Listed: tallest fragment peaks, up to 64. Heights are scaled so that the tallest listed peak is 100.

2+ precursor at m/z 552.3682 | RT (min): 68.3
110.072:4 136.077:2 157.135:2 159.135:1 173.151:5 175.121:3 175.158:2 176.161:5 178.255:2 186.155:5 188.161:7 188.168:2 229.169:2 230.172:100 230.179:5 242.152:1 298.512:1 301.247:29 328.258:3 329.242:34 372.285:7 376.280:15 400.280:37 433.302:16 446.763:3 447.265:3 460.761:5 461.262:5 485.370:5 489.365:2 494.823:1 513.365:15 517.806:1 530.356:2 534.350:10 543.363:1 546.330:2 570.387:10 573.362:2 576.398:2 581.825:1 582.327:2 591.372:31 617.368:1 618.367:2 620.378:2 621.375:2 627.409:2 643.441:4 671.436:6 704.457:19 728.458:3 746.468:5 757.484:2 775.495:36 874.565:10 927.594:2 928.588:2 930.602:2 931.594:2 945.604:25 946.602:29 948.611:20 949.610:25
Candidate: [TMT6plex]-VALGTGK[TMT6plex] 99%
Cleavages seen: 6 of 6; Species: Desulfitobacterium hafniense; Observed mass: 1102.722 Da; Cleavage: one end was not made by the enzyme
Fragment annotation:
230.17: intact tag
242.15: int(ALG)
301.25: a1
329.24: b1
372.29: a2
376.28: y1
400.28: b2
433.30: y2
485.37: a3
513.37: b3
534.35: y3
543.36: prec-H2O²⁺
570.39: b4
573.36: y4-H2O
591.37: y4
643.44: a5
671.44: b5
704.46: y5
728.46: b6
757.48: y6-H2O
775.50: y6

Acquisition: Organism: Desulfitobacterium hafniense DCB-2. The sample: strain: DCB-2; material: cells; extract: OFF-Gel peptide fraction; fraction: 12. Cleaved with trypsin. Which instrument and fragmentation? Orbitrap Fusion Lumos and HCD.